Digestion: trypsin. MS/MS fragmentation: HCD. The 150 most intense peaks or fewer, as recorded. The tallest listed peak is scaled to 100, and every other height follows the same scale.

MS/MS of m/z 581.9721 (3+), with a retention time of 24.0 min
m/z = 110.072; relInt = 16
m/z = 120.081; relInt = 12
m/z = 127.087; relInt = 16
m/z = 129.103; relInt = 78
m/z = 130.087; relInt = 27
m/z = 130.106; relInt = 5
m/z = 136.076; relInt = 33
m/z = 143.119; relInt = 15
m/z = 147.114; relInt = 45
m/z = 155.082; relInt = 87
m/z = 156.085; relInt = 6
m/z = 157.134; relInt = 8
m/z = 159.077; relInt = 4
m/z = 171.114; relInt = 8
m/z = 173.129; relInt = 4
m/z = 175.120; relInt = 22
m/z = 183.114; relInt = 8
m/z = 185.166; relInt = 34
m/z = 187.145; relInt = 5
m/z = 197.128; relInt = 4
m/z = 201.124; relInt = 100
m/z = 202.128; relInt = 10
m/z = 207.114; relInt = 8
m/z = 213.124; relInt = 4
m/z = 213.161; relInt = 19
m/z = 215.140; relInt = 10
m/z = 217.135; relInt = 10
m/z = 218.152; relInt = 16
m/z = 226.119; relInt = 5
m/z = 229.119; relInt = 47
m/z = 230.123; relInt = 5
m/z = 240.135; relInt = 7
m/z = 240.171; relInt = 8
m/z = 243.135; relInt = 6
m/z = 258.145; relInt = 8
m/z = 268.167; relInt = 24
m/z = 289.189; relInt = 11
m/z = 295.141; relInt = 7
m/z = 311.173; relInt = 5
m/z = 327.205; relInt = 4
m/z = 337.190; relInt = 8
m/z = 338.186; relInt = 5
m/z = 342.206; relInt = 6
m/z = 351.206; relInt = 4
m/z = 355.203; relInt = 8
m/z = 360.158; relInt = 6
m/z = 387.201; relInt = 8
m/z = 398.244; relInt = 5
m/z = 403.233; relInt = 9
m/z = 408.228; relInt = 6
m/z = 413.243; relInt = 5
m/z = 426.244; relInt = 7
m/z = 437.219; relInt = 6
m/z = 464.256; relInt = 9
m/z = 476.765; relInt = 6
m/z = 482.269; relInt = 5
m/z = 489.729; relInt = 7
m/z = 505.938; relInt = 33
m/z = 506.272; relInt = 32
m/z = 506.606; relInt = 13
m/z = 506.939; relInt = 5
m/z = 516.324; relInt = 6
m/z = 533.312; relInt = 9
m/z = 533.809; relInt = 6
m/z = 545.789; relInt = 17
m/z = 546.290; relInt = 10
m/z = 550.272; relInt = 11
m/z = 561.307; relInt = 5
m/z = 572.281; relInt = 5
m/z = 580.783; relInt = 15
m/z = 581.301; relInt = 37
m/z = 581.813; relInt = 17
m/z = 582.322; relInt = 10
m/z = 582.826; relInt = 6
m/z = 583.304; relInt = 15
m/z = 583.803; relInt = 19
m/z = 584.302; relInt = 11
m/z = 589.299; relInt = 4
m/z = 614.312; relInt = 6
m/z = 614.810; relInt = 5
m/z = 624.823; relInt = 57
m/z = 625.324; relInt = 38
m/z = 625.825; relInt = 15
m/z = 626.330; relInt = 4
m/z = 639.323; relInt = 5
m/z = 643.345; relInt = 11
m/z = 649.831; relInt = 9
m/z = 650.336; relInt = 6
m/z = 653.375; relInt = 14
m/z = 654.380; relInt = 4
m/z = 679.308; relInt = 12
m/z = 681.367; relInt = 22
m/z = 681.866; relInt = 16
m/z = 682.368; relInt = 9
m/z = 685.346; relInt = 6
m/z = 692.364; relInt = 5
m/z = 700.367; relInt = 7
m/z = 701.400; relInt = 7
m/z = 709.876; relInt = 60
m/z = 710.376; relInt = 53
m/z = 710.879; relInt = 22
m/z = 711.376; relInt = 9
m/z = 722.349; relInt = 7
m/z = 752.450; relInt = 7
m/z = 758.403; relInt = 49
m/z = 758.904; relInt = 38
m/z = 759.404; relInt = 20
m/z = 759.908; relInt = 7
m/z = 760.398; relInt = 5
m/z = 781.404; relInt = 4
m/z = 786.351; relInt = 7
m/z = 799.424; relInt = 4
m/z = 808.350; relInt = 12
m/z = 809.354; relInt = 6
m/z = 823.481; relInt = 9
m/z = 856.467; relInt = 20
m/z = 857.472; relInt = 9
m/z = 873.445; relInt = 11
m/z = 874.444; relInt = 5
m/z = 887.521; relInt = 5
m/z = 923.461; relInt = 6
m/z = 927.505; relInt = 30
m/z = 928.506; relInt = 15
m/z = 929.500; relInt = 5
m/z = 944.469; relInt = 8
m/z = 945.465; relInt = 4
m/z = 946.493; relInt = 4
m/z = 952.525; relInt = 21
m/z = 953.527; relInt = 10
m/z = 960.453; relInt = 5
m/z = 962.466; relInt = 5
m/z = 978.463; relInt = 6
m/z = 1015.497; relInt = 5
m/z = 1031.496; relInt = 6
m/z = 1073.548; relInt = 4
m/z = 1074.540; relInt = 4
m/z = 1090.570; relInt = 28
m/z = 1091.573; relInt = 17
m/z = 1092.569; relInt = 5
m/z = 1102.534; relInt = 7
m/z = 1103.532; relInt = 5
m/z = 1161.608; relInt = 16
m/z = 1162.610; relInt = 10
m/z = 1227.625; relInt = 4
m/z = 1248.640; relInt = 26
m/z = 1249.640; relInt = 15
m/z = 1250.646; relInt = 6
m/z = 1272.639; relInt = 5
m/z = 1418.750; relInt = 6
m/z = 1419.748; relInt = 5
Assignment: VEPGLSAYAGRPQEAAK [99%]
Chemical formula: C76H122N22O25 | Calculated mass: 1742.8951 Da | Precursor mass error: -0.4 ppm | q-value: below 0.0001 | Residues the ladder does not order: V1-E2, G10-R11, P12-E14
Ion assignments:
  147.11 y1
  218.15 y2
  289.19 y3
  643.35 y6
  856.47 y8
  927.51 y9
  464.26 y9++
  1090.57 y10
  545.79 y10++
  1161.61 y11
  1248.64 y12
  624.82 y12++
  681.37 y13++
  1418.75 y14
  709.88 y14++
  758.40 y15++
  505.94 y15+++
  229.12 b2
  129.10 y1-H2O
  130.09 y1-NH3
  1073.55 y10-NH3
  201.12 a2
  127.09 internal PG-CO
  143.12 internal GL-CO
  155.08 internal PG
  159.08 internal SA
  171.11 internal GL
  226.12 internal PQ
  240.14 internal GLS-H2O
  258.15 internal GLS
  268.17 internal PGL
  589.30 internal PGLSAY
  136.08 imm. Y
  130.11 y1-H2O isotope
  156.09 internal PG isotope
  202.13 a2 isotope
  230.12 b2 isotope
  506.27 y15+++ isotope
  506.61 y15+++ 2nd isotope
  506.94 y15+++ 3rd isotope
  546.29 y10++ isotope
  625.32 y12++ isotope
  625.83 y12++ 2nd isotope
  626.33 y12++ 3rd isotope
  681.87 y13++ isotope
  682.37 y13++ 2nd isotope
  710.38 y14++ isotope
  710.88 y14++ 2nd isotope
  711.38 y14++ 3rd isotope
  758.90 y15++ isotope
  759.40 y15++ 2nd isotope
  759.91 y15++ 3rd isotope
  857.47 y8 isotope
  928.51 y9 isotope
  1091.57 y10 isotope
  1092.57 y10 2nd isotope
  1162.61 y11 isotope
  1249.64 y12 isotope
  1250.65 y12 2nd isotope
  1419.75 y14 isotope
Probable co-eluting peptide: VLEAVHIAANK [z=2] - b2 213.16, b3 342.21, y4 403.23, b4 413.24, y6 653.38, y7 752.45, y8 823.48, y9 952.53